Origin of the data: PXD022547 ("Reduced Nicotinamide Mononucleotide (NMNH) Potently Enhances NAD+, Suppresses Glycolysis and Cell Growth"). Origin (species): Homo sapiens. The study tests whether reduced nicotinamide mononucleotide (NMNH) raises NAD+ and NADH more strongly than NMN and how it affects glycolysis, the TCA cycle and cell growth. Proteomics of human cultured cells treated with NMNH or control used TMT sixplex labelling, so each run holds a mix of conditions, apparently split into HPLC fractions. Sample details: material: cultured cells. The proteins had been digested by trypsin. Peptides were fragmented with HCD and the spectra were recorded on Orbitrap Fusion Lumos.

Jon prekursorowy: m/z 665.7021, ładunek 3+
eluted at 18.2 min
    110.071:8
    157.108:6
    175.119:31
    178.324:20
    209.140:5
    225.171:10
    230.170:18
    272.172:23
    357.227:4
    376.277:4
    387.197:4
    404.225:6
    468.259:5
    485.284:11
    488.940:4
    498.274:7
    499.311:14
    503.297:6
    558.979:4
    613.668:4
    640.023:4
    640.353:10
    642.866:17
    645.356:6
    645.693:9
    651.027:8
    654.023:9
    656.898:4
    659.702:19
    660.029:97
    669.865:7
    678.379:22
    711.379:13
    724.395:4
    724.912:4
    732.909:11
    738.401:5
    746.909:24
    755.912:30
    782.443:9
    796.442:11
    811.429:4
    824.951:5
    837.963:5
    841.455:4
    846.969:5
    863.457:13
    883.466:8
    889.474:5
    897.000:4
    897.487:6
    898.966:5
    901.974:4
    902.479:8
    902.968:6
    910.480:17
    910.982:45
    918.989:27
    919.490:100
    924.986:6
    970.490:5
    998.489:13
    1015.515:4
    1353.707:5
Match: RLSQPESAEK[TMT6plex]HVTQR
Probability: 99%
Modified residues: a TMT 6/10/11-plex tag on K10; Chemical formula: C81[13C]4H144N27[15N]O27; Monoisotopic mass: 1994.0860 Da; Precursor mass error: -0.8 ppm; Explained intensity: 52%; Bond coverage: 11 of 14; Protein's organism: Homo sapiens; Neutral mass: 1994.084 Da
Matched peaks:
660.029 → parent-NH3^3+
175.119 → y1
755.912 → y11^2+
746.909 → b11^2+
678.379 → b10^2+
659.702 → parent-H2O^3+
230.170 → whole tag
642.866 → y9^2+
499.311 → y6^2+
711.379 → b6
998.489 → b9
863.457 → y13^2+
796.442 → b12^2+
485.284 → b4
640.353 → y5
110.071 → imm(H)
902.479 → b14-NH3^2+
669.865 → b10-NH3^2+
404.225 → y3
157.108 → y1-H2O
503.297 → y4
837.963 → b13-H2O^2+
468.259 → b4-NH3
738.401 → b11-NH3^2+
970.490 → a9
846.969 → b13^2+
811.429 → y12-NH3^2+
387.197 → y3-NH3
613.668 → y14^3+
357.227 → b3